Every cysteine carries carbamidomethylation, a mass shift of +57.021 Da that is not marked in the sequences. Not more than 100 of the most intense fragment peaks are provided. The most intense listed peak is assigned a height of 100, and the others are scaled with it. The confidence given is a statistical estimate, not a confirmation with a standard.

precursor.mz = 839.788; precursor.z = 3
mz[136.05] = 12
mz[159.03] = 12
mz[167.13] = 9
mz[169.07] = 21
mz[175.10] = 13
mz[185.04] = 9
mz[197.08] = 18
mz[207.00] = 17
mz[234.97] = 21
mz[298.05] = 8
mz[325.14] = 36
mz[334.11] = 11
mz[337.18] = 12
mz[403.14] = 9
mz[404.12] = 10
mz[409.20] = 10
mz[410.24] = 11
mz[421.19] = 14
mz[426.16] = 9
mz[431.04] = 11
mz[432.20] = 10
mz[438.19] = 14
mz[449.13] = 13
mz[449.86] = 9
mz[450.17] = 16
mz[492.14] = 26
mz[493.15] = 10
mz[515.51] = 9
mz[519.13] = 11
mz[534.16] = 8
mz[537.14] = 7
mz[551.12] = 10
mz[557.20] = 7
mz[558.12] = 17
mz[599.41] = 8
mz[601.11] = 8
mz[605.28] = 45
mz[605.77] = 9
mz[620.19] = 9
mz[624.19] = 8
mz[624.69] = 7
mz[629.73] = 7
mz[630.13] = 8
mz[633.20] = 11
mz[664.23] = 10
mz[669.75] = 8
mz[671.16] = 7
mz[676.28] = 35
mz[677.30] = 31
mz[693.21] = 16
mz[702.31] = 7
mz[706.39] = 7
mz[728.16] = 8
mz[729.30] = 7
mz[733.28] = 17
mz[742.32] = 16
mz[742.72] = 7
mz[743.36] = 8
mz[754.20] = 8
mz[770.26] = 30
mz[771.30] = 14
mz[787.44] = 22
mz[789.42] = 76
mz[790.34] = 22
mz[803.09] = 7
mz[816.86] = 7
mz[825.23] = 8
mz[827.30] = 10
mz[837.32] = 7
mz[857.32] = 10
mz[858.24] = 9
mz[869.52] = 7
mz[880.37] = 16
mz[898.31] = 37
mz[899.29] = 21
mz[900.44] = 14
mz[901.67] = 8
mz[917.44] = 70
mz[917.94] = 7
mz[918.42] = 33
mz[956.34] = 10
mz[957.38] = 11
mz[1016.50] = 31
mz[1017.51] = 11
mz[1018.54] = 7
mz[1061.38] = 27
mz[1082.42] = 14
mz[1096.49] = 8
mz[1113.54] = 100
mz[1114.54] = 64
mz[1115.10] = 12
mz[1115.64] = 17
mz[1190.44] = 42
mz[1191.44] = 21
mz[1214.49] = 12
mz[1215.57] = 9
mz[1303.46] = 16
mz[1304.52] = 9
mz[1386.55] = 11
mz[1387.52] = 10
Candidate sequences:
1. AYVDIAHQYELTPVQLALAFVR (prob. 99%)
Share of listed intensity explained: 60% | Protein's organism: Trichodesmium erythraeum | Observed mass: 2516.342 Da | Order not fixed by the main ion series: A1-Y2, I5-A6, F20-V21
Fragment ions: 175.10 (y1) | 421.19 (y3) | 492.14 (y4) | 605.28 (y5) | 676.28 (y6) | 789.42 (y7) | 917.44 (y8) | 1016.50 (y9) | 1113.54 (y10) | 557.20 (y10²⁺) | 664.23 (y12²⁺) | 234.97 (b2) | 334.11 (b3) | 449.13 (b4) | 633.20 (b6) | 770.26 (b7) | 898.31 (b8) | 449.86 (b8²⁺) | 1061.38 (b9) | 1190.44 (b10) | 1303.46 (b11) | 957.38 (b17²⁺) | 403.14 (y3-H2O) | 404.12 (y3-NH3) | 1096.49 (y10-NH3) | 431.04 (b4-H2O) | 880.37 (b8-H2O) | 1386.55 (b12-H2O) | 207.00 (a2) | 534.16 (a5) | 742.32 (a7 or b13-H2O²⁺) | 1214.49 (y11 or y21-H2O²⁺) | 136.05 (imm. Y) | 493.15 (y4 M+1) | 771.30 (b7 M+1) | 790.34 (y7 M+1) | 899.29 (b8 M+1) | 1017.51 (y9 M+1) | 1114.54 (y10 M+1) | 1191.44 (b10 M+1) | 1304.52 (b11 M+1) | 1387.52 (b12-H2O M+1)

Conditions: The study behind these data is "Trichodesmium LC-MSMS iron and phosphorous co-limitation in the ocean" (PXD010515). The sample analysed here came from Trichodesmium erythraeum IMS101. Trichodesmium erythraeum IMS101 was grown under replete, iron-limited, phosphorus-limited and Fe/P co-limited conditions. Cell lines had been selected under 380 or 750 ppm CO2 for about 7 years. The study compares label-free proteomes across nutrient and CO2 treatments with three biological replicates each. The proteins had been digested by trypsin. Run on Orbitrap Fusion. Expect fragment mass errors of up to 0.5 m/z.